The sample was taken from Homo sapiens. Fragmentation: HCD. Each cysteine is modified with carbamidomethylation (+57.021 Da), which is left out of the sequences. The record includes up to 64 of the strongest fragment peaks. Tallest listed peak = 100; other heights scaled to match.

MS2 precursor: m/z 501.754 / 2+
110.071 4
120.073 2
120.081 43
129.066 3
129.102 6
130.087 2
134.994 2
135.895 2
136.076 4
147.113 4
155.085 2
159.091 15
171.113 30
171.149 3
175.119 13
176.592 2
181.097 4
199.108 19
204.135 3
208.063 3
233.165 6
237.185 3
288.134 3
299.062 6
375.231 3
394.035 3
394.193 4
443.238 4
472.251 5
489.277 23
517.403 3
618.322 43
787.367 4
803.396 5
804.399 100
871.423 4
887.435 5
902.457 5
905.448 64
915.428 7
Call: PTWQ[+0.9840]NSIR, confident, 99%
Elemental formula: C44H67N13O14
Calculated monoisotopic mass: 1001.4930 Da
Explained intensity: 72%
Source protein: Forkhead box protein J1 (FOXJ1, Q92949)
Species: Homo sapiens
Annotation:
imm W	159.091
a2	171.113
y1	175.119
b2-18	181.097
b2	199.108
int. TW	288.134
y3	375.231
y6-17^2+	394.193
y4-17	472.251
y4	489.277
y5	618.322
y6-17	787.367
y6	804.399
y7-18	887.435
y7	905.448